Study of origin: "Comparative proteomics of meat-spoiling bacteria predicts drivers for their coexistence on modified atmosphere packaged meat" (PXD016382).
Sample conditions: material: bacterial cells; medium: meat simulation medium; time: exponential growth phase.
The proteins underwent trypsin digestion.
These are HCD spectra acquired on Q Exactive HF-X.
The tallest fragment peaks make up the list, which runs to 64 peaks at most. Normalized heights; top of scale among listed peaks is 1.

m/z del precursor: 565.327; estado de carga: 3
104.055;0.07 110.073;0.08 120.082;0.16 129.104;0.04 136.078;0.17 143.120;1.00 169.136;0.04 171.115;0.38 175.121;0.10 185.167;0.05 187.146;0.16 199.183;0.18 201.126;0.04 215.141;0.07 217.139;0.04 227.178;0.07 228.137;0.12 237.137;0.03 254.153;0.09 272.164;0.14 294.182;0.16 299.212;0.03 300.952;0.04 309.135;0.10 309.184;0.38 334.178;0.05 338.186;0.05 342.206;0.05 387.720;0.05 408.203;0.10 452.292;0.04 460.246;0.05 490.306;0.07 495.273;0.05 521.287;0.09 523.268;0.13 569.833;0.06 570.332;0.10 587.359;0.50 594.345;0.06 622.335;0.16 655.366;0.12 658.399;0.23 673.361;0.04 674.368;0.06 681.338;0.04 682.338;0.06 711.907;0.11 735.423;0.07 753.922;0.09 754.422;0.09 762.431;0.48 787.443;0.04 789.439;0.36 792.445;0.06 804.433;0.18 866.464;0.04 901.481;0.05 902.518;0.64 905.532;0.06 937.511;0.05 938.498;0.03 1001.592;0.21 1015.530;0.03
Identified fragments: 175.121 y1 +R; 490.306 y4 +TTL; 587.359 y5 +P; 294.182 y5++; 658.399 y6 +A; 789.439 y7 +M; 902.518 y8 +I; 1001.592 y9 +V; 569.833 y10++ +H; 655.366 y12++ +GN; 711.907 y13++ +L; 762.431 y14++ +T; 171.115 b2 +AV; 272.164 b3 +T; 792.445 b8; 905.532 b9 +I; 570.332 y5-NH3; 753.922 y14-NH3++; 254.153 b3-H2O; 338.186 b7-H2O++; 387.720 b8-H2O++; 143.120 a2; 187.146 int(TL-CO); 201.126 int(VT); 215.141 int(TL); 237.137 int(HV); 309.135 int(GNH); 408.203 int(GNHV); 104.055 imm. M; 110.073 imm. H; 754.422 y14-NH3++ isotope
Interpretation: AVTLGNHVIMAPTTLR
Reliability: very high
Theoretical neutral mass: 1692.9345 Da
Matched intensity: 68%
Backbone bonds with an ion: 11 of 15
Measured neutral mass: 1692.959 Da
Stretches of unproven order: A1-V2, G5-N6, T13-L15